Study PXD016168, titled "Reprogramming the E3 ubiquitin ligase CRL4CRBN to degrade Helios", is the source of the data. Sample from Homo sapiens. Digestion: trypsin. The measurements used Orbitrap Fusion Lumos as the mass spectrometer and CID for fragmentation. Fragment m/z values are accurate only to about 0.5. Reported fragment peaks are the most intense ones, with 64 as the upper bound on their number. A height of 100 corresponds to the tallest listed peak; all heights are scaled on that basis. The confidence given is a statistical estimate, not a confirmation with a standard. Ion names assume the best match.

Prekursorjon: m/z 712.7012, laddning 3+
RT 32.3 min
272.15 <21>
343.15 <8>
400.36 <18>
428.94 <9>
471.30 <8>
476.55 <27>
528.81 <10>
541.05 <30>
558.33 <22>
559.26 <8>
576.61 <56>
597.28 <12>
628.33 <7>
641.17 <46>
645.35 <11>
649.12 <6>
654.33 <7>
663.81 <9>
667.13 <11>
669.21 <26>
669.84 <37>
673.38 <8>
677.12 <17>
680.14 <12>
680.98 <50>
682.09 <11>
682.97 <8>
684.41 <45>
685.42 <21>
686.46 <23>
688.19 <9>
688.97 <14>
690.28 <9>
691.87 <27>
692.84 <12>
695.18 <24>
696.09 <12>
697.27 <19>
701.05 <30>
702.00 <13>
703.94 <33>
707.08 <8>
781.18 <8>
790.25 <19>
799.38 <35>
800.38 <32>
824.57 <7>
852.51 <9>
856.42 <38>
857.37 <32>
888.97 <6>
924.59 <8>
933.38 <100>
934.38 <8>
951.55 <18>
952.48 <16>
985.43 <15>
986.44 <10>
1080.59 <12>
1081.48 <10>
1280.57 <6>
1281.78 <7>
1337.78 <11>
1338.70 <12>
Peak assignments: 272.15 y2, 343.15 y3, 400.36 y8^2, 428.94 y9^2, 471.30 y4, 528.81 y11^2, 558.33 y5, 559.26 y5 isotope, 576.61 b10^2, 628.33 y6-NH3, 641.17 b11^2, 645.35 y6, 669.84 b12^2, 684.41 b5, 685.42 b5 isotope, 707.08 p-H2O^3, 799.38 y8, 852.51 b7, 856.42 y9, 933.38 b18^2, 951.55 b8, 985.43 y10, 986.44 y10 isotope, 1080.59 b9, 1081.48 b9 isotope, 1280.57 b11, 1337.78 b12
Top hit: (+229.16)-PSQAAPAVEAEGPGSSQAPR
Confidence: 99%
Modified residues: a TMT 6/10/11-plex tag on the N-terminus
Theoretical neutral mass: 2135.0810 Da
Precursor mass error: +0.4 ppm
Matched intensity: 49%
Bonds covered: 12 of 19
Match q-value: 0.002
From protein: Alpha-taxilin (TXLNA, P40222)
Location: 34-53
Protein's organism: Homo sapiens
Measured neutral mass: 2135.082 Da
Order not shown by the fragments: P1-A5, P6-A7, P13-G14, P19-R20